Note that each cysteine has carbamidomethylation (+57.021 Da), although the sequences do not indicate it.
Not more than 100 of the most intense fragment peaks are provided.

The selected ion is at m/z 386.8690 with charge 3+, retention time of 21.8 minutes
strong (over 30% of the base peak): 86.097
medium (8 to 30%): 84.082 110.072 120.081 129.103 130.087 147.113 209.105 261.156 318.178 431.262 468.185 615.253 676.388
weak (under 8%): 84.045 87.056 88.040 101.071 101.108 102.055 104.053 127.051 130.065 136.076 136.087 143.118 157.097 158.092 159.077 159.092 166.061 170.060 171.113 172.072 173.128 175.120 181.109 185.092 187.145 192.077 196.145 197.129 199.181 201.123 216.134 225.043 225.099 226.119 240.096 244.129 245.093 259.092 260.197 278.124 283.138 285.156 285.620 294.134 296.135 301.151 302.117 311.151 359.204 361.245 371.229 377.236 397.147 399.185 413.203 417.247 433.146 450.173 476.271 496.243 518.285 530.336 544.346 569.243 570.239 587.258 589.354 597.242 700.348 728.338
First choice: AHSGDFIIGNK - almost certain, 99%
Modifications: none; Formula: C51H79N15O16; Calculated monoisotopic mass: 1157.5829 Da; Precursor mass error: +1.9 ppm; Share of listed intensity explained: 76%; Neutral mass: 1157.585 Da
Explained peaks: {"imm. K-NH3": 84.082, "imm. L/I": 86.097, "imm. N": 87.056, "imm. D": 88.040, "imm. K": 101.108, "imm. H": 110.072, "imm. F": 120.081, "y(1)-H2O": 129.103, "y(1)-NH3": 130.087, "internal IG-CO": 143.118, "y(1)": 147.113, "internal IG": 171.113, "internal GN": 172.072, "a(2)": 181.109, "b(2)": 209.105, "y(4)²⁺": 216.134, "internal HS": 225.099, "y(2)-NH3": 244.129, "y(2)": 261.156, "b(3)-H2O": 278.124, "internal IGN": 285.156, "b(3)": 296.135, "y(3)-NH3": 301.151, "y(3)": 318.178, "internal HSGD": 397.147, "y(4)": 431.262, "b(5)-H2O": 450.173, "b(5)": 468.185, "y(5)": 544.346, "a(6)": 587.258, "b(6)-H2O": 597.242, "b(6)": 615.253, "b(7)": 728.338}

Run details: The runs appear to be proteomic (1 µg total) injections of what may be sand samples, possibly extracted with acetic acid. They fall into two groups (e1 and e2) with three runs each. Digestion of the proteins employed trypsin. Precursor fragmentation: HCD.